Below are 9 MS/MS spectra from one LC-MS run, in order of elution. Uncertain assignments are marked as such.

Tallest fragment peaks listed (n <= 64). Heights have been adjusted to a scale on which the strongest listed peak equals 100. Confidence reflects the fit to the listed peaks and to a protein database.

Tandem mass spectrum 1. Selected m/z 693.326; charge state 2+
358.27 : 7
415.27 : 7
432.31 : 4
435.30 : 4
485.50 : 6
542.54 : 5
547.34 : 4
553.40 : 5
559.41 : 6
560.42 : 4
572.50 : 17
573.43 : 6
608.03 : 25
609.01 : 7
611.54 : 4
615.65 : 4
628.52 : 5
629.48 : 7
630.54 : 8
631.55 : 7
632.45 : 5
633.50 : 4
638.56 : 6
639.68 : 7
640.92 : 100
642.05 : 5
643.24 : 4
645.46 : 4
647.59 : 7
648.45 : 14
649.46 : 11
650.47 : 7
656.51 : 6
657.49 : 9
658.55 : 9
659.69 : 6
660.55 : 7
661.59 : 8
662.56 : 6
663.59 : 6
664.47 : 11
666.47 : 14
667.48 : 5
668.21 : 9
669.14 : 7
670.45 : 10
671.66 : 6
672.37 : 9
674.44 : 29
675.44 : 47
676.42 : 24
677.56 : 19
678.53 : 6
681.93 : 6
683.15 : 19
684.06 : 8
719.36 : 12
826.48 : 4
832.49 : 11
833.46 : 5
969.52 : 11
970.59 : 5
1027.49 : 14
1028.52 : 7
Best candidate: no reliable match

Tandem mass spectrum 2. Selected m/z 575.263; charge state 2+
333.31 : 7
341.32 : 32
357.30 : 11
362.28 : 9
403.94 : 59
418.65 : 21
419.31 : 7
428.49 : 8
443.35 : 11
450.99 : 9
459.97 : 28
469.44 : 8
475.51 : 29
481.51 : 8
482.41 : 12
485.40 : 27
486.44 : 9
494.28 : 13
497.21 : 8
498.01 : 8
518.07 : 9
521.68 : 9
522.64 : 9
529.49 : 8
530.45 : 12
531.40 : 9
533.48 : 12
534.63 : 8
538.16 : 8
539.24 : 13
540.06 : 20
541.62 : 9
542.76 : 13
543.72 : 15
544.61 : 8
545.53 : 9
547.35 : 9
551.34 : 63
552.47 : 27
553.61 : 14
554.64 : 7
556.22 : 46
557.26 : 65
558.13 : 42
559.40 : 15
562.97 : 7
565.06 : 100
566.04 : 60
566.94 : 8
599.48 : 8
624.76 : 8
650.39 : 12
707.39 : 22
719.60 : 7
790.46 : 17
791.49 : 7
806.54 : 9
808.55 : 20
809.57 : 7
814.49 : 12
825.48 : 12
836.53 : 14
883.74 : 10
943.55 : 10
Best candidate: EALQ[Deamidated]GVGDM[Oxidation]GR, 0.99
Share of listed intensity explained: 18%
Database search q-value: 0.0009
Order not shown by the fragments: E1-A2, D8-R11
Identified fragments:
  443.35 b4
  475.51 y9++
  494.28 y4
  551.34 y5
  552.47 y5 13C
  599.48 b6
  650.39 y6
  707.39 y7
  836.53 y8

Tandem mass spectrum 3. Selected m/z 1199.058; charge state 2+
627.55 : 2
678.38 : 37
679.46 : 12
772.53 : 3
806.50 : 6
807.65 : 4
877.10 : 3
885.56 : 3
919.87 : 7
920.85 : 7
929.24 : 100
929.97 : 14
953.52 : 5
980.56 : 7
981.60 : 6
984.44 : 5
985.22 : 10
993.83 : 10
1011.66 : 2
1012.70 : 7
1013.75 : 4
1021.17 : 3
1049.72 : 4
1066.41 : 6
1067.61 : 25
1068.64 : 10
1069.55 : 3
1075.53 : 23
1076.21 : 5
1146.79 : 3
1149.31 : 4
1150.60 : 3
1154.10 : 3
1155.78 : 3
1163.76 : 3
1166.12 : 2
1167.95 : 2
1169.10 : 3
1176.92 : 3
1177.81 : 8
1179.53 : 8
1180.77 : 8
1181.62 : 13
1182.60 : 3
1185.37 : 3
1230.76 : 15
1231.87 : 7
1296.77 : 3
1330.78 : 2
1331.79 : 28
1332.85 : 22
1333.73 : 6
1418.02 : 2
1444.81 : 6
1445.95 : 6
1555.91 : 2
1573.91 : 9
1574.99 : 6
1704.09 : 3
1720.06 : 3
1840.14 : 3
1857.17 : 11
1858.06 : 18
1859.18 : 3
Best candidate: TFYEPGEEITYSC[Propionamide]KPGYVSR, 0.75; alternatively another sequence or form, 0.25
Identified fragments:
  678.38 y6
  679.46 y6 13C
  929.24 y16++
  953.52 b8
  980.56 y8
  993.83 y17++
  1067.61 y9
  1068.64 y9 13C
  1230.76 y10
  1231.87 y10 13C
  1330.78 b11
  1331.79 y11
  1332.85 y11 13C
  1444.81 y12
  1445.95 y12 13C
  1555.91 y13-H2O
  1573.91 y13
  1574.99 y13 13C
  1857.17 y16

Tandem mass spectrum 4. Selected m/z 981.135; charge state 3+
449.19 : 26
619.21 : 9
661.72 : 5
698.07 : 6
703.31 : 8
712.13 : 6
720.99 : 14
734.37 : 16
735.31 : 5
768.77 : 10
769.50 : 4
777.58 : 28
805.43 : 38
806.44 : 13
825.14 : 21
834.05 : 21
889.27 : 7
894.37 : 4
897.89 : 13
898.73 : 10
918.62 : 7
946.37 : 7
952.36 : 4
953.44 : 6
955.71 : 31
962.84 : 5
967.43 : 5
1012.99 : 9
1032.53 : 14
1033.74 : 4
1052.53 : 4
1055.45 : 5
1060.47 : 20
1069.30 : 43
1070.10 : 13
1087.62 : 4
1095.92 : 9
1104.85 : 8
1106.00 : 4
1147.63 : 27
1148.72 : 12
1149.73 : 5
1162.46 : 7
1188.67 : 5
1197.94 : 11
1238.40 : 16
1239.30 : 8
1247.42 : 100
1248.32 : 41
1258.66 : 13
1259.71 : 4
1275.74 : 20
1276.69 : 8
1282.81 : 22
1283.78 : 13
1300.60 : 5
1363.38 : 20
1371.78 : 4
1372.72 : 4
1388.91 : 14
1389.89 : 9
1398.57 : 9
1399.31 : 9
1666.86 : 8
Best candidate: TPGAVNAC[Propionamide]HLSC[Carbamidomethyl]SALLQDNIADAVAC[Carbamidomethyl]AK, 0.60; alternatively another sequence or form, 0.40
Identified fragments:
  449.19 y4
  619.21 y6
  720.99 b14++
  734.37 y7
  735.31 y7 13C
  777.58 b15++
  805.43 y8
  806.44 y8 13C
  825.14 b16-H2O++
  834.05 b16++
  897.89 b17++
  918.62 y9
  955.71 b18++
  1032.53 y10
  1069.30 b20++
  1104.85 b21++
  1147.63 y11
  1148.72 y11 13C
  1162.46 b22++
  1188.67 b23-H2O++
  1197.94 b23++
  1238.40 b24-H2O++
  1247.42 b24++
  1258.66 y23++ or y12-NH3
  1275.74 y12
  1276.69 y12 13C
  1282.81 b25++ or b12
  1371.78 y13-NH3
  1388.91 y13
  1389.89 y13 13C
  1398.57 b27++
  1666.86 b16

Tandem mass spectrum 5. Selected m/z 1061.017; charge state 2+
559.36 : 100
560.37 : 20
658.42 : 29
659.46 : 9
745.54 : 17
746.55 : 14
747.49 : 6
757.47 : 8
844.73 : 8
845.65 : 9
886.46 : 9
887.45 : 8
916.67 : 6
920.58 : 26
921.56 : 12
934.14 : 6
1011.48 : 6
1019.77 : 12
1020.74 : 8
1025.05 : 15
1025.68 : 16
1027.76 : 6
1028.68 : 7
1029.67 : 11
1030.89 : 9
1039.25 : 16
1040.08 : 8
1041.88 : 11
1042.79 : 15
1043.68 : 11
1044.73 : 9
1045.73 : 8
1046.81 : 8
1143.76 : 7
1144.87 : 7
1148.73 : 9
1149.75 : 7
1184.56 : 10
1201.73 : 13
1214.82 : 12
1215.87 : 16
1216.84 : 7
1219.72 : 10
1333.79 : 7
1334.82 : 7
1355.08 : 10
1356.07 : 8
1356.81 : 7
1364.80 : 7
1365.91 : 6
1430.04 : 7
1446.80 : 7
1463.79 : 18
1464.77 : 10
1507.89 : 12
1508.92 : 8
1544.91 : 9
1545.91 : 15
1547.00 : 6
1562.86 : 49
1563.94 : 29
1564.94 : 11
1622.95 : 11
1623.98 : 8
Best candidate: LGQSLDC[Propionamide]NAEVYVVPWEK, 0.90
Share of listed intensity explained: 59%
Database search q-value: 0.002
Order not shown by the fragments: L1-L5, P15-K18
Identified fragments:
  559.36 y4
  560.37 y4 13C
  658.42 y5
  659.46 y5 13C
  757.47 y6
  920.58 y7
  921.56 y7 13C
  1019.77 y8
  1020.74 y8 13C
  1148.73 y9
  1149.75 y9 13C
  1184.56 b11-NH3
  1201.73 b11 or y10-H2O
  1219.72 y10
  1333.79 y11
  1334.82 y11 13C
  1364.80 b12
  1365.91 b12 13C
  1446.80 b13-NH3
  1463.79 b13
  1464.77 b13 13C
  1507.89 y12
  1508.92 y12 13C
  1544.91 b14-H2O
  1545.91 b14-NH3
  1547.00 b14-NH3 13C
  1562.86 b14
  1563.94 b14 13C
  1622.95 y13
  1623.98 y13 13C

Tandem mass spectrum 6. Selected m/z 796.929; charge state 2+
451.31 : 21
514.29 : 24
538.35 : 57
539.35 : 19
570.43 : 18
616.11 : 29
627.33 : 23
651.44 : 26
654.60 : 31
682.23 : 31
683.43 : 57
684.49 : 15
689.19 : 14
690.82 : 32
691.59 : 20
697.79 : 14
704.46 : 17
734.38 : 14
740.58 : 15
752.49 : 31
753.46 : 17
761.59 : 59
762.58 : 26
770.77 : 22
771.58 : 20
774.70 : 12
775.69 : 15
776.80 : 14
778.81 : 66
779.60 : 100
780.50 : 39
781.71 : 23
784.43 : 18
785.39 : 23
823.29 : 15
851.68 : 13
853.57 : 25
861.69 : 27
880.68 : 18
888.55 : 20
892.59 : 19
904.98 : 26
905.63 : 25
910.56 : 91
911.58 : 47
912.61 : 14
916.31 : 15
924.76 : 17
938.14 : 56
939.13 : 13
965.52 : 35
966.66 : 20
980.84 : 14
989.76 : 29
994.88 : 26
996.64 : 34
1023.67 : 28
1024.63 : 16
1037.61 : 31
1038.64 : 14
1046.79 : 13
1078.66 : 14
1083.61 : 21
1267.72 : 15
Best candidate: VLLDQ[Deamidated]LGTTISFER, 0.95
Share of listed intensity explained: 31%
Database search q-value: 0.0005
Order not shown by the fragments: V1-L2, D4-Q5, F12-R14
Identified fragments:
  451.31 y3
  538.35 y4
  539.35 y4 13C
  570.43 b5
  651.44 y5
  683.43 b6
  684.49 b6 13C
  690.82 y12++
  740.58 b7
  752.49 y6
  753.46 y6 13C
  853.57 y7
  910.56 y8
  911.58 y8 13C
  1023.67 y9
  1024.63 y9 13C
  1267.72 y11

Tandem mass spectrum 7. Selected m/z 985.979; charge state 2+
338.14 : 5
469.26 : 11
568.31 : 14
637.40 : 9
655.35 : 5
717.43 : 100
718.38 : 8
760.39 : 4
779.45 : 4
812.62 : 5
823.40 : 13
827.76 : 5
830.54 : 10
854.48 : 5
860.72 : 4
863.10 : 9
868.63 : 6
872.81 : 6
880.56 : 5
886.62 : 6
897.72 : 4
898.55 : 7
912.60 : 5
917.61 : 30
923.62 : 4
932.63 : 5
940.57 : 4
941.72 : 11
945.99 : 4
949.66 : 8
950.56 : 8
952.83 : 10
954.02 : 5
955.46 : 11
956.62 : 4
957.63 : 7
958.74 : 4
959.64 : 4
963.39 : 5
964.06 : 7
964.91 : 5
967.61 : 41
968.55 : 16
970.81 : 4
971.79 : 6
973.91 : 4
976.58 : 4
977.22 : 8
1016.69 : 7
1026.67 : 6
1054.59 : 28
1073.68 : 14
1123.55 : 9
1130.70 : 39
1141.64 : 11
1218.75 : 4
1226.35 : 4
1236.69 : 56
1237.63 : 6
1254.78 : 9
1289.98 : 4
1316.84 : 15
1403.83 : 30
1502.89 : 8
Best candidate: [Formyl]-HTAMVSWGGVSIPNSPFR, 0.65; alternatively HT[Formyl]AMVSWGGVSIPNSPFR, 0.15; alternatively another sequence or form, 0.20
Identified fragments, taking the likeliest candidate:
  338.14 b3
  469.26 b4
  568.31 b5
  637.40 b6-H2O
  655.35 b6
  717.43 y6
  718.38 y6 13C
  812.62 y7-H2O
  823.40 b7-H2O
  830.54 y7
  880.56 b8-H2O
  898.55 b8
  917.61 y8
  955.46 b9
  956.62 b9 13C
  977.22 p-H2O++
  1016.69 y9
  1026.67 a10
  1054.59 b10
  1073.68 y10
  1123.55 b11-H2O
  1130.70 y11
  1141.64 b11
  1236.69 b12-H2O
  1237.63 b12-H2O 13C
  1254.78 b12
  1316.84 y12
  1403.83 y13
  1502.89 y14

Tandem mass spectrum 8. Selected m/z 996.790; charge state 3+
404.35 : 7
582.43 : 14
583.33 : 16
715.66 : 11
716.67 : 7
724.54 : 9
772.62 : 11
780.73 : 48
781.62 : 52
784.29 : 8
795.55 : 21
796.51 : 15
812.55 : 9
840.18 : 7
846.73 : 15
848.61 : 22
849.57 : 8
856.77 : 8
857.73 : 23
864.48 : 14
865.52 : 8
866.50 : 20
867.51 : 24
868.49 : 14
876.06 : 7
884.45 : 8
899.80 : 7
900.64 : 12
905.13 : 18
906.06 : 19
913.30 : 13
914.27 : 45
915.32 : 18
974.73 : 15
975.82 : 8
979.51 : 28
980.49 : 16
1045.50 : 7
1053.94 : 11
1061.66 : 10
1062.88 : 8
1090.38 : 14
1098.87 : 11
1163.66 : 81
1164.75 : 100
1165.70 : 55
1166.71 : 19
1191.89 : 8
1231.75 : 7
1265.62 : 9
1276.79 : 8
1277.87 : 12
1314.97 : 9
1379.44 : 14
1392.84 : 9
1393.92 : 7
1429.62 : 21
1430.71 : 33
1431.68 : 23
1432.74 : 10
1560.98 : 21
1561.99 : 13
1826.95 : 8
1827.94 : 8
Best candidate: no confident match

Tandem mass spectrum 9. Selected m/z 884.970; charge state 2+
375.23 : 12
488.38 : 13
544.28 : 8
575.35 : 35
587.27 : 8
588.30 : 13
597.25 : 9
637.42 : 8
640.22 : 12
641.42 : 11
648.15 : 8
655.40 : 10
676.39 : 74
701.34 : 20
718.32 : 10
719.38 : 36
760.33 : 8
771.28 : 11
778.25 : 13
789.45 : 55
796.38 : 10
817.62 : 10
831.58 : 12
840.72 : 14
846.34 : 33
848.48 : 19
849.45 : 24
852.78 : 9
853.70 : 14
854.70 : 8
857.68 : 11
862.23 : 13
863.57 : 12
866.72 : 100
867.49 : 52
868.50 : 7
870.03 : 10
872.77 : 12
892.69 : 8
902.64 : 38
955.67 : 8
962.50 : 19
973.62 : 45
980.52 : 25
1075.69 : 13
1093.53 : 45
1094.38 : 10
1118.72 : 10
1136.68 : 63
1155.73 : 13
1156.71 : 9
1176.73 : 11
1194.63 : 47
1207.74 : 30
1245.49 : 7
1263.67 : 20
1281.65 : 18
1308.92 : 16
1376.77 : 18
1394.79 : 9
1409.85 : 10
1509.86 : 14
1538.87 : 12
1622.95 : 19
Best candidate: MVETTAYALLTSLN[Deamidated]LK, 0.98
Share of listed intensity explained: 55%
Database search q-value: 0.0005
Order not shown by the fragments: M1-V2
Identified fragments:
  375.23 y3
  488.38 y4
  544.28 b5-H2O
  575.35 y5
  676.39 y6
  789.45 y7
  796.38 b7
  849.45 b8-H2O
  902.64 y8
  962.50 b9-H2O
  973.62 y9
  980.52 b9
  1093.53 b10
  1094.38 b10 13C
  1118.72 y10-H2O
  1136.68 y10
  1194.63 b11
  1207.74 y11
  1263.67 b12-H2O
  1281.65 b12
  1308.92 y12
  1376.77 b13-H2O
  1394.79 b13
  1409.85 y13
  1509.86 b14
  1538.87 y14
  1622.95 b15

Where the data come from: Derived from Homo sapiens. Sample details: material: carotid atherosclerotic plaque tissue; clinical group: carotid atherosclerosis; method: SDS-PAGE in-gel tryptic digest, label-free LC-MS/MS; fraction: gel band 1. Enzymatic digestion was performed using trypsin. The technique used to fragment the peptides was CID. The fragment scans are low resolution (about ±0.5 m/z).